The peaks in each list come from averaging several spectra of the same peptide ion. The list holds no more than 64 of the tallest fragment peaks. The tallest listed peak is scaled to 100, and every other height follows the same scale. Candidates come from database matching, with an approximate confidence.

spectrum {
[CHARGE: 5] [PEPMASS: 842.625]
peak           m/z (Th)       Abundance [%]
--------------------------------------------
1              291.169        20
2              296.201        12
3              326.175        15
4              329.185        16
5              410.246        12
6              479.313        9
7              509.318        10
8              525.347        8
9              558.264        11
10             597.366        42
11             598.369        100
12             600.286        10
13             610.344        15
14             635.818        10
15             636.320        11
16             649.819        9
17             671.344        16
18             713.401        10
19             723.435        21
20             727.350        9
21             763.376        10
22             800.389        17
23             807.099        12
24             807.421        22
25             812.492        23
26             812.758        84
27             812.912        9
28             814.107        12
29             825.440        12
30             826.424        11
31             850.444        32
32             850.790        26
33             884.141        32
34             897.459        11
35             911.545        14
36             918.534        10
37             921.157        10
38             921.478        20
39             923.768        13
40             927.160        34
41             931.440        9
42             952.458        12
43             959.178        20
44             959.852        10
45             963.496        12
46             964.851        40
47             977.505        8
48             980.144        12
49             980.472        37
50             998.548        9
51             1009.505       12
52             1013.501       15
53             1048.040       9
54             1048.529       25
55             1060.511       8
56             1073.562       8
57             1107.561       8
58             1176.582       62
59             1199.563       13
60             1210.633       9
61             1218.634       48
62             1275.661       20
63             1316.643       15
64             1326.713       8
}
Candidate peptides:
* AKEDNIEMQGTVLETLPNTMFRVELEN(+0.98)GHVVTAHISGK (0.50)
* AKEDNIEMQGTVLETLPN(+0.98)TMFRVELENGHVVTAHISGK (0.40)
From protein: Translation initiation factor IF-1 (infA, P69222) | Taxon: Escherichia coli
Peak identities, assuming the first: y3 = 291.169 | y7 = 713.401 | y8 = 812.492 | y9 = 911.545 | y23²⁺ = 1275.661 | y23³⁺ = 850.790 | b3 = 329.185 | b5 = 558.264 | b6 = 671.344 | b7 = 800.389 | b8 = 931.440 | b12 = 1316.643 | y22-NH3²⁺ = 1210.633 | b11-H2O = 1199.563 | b11-H2O²⁺ = 600.286 | b12-H2O²⁺ = 649.819

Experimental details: The sample was taken from Escherichia coli. These are HCD spectra.